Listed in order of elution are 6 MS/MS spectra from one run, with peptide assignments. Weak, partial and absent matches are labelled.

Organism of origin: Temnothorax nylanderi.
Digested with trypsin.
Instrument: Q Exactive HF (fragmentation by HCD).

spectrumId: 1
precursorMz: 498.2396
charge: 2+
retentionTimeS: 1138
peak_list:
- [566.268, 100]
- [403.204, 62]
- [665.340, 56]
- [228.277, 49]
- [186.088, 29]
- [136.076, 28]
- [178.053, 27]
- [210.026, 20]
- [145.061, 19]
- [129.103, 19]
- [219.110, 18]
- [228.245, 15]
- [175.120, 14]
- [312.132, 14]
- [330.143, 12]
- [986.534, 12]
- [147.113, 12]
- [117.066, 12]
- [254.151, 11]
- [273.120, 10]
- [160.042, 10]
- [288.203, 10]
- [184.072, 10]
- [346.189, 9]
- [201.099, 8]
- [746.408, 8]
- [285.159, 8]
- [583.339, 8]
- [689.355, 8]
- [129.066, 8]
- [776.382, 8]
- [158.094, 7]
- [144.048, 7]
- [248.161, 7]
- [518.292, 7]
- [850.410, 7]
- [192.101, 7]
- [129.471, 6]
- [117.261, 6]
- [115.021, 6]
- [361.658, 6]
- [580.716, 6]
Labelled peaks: 117.066 is a2; 136.076 is Imm-Y; 145.061 is b2; 158.094 is y1-NH3; 175.120 is y1; 184.072 is b3-H2O; 186.088 is int GQ; 273.120 is int SGQ; 285.159 is int GQV; 312.132 is b4-H2O; 330.143 is b4; 346.189 is y4; 403.204 is y5; 566.268 is y6; 665.340 is y7; 776.382 is y8-NH3; 850.410 is y9
Sequences that fit:
  GSGQVYGGGGR via the M+1 peak - almost certain
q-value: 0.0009
Order taken from the database: G1-S2, G3-Q4

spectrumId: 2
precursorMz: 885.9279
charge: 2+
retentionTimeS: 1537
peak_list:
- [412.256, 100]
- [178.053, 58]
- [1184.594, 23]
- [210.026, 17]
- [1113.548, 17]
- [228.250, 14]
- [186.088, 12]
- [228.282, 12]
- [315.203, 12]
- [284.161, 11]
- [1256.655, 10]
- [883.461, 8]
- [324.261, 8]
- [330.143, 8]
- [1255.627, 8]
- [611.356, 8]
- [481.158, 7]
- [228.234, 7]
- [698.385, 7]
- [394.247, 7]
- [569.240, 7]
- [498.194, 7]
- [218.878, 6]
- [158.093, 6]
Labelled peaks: 158.093 is a2; 186.088 is b2; 315.203 is y3; 330.143 is b4; 394.247 is y4-H2O; 412.256 is y4; 498.194 is b6-NH3; 698.385 is y8; 883.461 is y10; 1113.548 is y12; 1184.594 is y13; 1255.627 is y14
Sequences that fit:
  NASGNAAATENAAAGSPPAK via the M+1 peak - highly likely
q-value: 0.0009
Order taken from the database: N1-A2, S3-G4, N5-A6, T9-E10, N11-A12, A13-S16, P18-K20

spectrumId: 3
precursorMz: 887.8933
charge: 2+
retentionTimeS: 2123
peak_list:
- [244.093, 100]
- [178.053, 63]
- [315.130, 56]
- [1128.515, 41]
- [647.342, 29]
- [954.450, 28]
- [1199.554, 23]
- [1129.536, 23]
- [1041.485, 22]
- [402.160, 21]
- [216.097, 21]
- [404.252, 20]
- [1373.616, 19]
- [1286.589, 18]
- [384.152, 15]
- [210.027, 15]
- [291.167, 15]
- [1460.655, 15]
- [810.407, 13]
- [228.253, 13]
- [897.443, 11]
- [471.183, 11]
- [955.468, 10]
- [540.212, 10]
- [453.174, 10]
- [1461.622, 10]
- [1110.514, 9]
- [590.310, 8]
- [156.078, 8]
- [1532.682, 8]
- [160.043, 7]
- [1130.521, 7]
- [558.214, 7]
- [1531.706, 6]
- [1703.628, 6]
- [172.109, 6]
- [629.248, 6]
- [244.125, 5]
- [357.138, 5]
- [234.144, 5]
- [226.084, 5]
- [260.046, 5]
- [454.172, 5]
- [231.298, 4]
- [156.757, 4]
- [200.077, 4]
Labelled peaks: 216.097 is a2; 226.084 is b2-H2O; 234.144 is y2; 244.093 is b2; 291.167 is y3; 315.130 is b3; 384.152 is b4-H2O; 402.160 is b4; 404.252 is y4; 471.183 is b5-H2O; 558.214 is b6-H2O; 590.310 is y6; 629.248 is b7-H2O; 647.342 is y7; 810.407 is y8; 897.443 is y9; 954.450 is y10; 1041.485 is y11; 1110.514 is y12-H2O; 1128.515 is y12; 1199.554 is y13; 1286.589 is y14; 1373.616 is y15; 1460.655 is y16; 1531.706 is y17
Sequences that fit:
  (cam)-ADASSSASSGSYGGELGSK - more likely than not
  AD(cam)ASSSASSGSYGGELGSK - less likely
The peaks do not settle the modification site.

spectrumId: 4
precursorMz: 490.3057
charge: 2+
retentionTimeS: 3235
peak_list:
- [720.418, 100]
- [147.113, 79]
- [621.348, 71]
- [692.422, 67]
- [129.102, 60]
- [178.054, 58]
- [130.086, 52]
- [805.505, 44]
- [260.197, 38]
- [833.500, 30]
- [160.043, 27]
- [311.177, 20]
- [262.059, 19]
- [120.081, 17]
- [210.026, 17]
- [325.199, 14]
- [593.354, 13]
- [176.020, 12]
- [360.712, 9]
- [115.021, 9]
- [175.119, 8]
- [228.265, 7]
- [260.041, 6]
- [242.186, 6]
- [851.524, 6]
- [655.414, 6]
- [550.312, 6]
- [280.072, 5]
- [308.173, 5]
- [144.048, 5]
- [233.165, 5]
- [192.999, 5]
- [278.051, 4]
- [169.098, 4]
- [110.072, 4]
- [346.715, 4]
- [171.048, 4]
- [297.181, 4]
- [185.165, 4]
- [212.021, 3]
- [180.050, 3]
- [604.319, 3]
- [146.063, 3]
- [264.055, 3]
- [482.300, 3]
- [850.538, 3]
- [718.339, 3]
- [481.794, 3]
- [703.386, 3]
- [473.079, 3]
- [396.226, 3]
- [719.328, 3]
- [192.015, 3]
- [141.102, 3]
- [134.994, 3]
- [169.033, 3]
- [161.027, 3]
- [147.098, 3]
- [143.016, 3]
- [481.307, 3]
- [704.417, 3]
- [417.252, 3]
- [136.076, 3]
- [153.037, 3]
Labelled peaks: 129.102 is y1-H2O; 130.086 is y1-NH3; 141.102 is a2; 147.113 is y1; 169.098 is b2; 242.186 is y2-H2O; 260.197 is y2; 308.173 is b3-NH3; 311.177 is b7²⁺; 325.199 is b3; 360.712 is b8²⁺; 396.226 is int PAGAV; 417.252 is b9²⁺; 481.794 is prec-NH3²⁺; 482.300 is prec-NH3²⁺ 13C; 550.312 is b6; 593.354 is a7; 604.319 is b7-NH3; 621.348 is b7; 655.414 is y7; 692.422 is a8; 703.386 is b8-NH3; 720.418 is b8; 805.505 is a9; 833.500 is b9
Sequences that fit:
  PARPAGAVLK - almost certain
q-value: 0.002
Order taken from the database: P1-A2, P4-G6

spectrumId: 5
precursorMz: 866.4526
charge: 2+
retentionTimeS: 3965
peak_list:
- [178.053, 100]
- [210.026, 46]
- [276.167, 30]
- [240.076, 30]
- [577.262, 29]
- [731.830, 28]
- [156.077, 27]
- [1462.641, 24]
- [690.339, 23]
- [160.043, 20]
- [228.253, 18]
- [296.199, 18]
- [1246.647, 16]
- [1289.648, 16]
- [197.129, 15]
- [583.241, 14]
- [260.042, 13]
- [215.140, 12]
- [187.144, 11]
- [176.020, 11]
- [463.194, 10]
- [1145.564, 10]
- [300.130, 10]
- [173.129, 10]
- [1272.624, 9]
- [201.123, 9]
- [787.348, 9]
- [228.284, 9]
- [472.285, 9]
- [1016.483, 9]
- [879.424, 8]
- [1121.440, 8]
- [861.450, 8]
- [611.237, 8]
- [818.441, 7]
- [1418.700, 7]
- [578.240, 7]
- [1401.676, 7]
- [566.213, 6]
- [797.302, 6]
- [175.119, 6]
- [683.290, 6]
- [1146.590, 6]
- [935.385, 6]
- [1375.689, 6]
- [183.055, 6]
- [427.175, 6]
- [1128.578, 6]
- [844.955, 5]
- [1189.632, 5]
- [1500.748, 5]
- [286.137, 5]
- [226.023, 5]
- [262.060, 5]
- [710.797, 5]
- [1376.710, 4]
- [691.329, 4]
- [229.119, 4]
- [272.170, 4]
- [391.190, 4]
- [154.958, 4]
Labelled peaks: 175.119 is y1; 187.144 is a2; 197.129 is b2-H2O; 215.140 is b2; 276.167 is y2; 296.199 is b3-H2O; 391.190 is y3; 577.262 is y5; 690.339 is y6; 861.450 is y7; 1128.578 is y10-NH3; 1272.624 is y12-NH3; 1289.648 is y12; 1401.676 is y13-NH3; 1418.700 is y13; 1500.748 is y14-NH3
Sequences that fit:
  ITVEGSGNLK(carb)IGEDTR - more likely than not

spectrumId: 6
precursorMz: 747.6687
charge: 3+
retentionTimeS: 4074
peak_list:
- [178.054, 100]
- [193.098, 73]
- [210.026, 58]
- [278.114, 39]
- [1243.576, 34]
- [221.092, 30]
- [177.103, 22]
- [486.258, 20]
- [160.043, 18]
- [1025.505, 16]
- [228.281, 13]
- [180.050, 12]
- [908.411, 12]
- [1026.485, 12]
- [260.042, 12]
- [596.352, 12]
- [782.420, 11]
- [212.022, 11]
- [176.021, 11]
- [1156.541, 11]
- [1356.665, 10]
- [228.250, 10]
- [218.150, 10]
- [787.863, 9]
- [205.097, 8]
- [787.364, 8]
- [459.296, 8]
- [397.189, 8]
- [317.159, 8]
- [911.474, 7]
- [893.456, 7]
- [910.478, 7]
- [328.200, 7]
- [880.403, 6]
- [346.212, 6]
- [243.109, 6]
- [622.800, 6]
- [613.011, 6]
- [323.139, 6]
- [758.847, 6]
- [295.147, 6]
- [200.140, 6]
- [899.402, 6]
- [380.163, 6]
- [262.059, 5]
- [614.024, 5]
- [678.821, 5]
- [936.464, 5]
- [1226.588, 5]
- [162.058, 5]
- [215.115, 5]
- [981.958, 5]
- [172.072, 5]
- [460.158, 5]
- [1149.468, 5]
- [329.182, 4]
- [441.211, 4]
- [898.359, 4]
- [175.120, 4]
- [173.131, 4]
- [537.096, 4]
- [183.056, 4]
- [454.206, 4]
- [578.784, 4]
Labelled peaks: 172.072 is int GGG; 177.103 is int GF-CO; 193.098 is a2; 200.140 is y2-H2O; 205.097 is int GF; 218.150 is y2; 221.092 is b2; 243.109 is int GGGA; 278.114 is b3; 328.200 is y3-H2O; 329.182 is y3-NH3; 346.212 is y3; 459.296 is y4; 578.784 is y10²⁺; 596.352 is y5; 678.821 is y12²⁺; 758.847 is y13²⁺; 782.420 is y7; 787.364 is y14²⁺; 787.863 is y14²⁺ 13C; 893.456 is y8-NH3; 899.402 is y18-H2O²⁺; 908.411 is y18²⁺; 910.478 is y8; 911.474 is y8 13C; 981.958 is y19²⁺; 1025.505 is y9; 1156.541 is y10; 1243.576 is y11; 1356.665 is y12
Sequences that fit:
  GYGFGGGAGC(cam)LSMDQGEHLQAK via the M+1 peak - almost certain
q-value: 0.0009
Order taken from the database: G1-Y2, G5-A8, G16-E17, A21-K22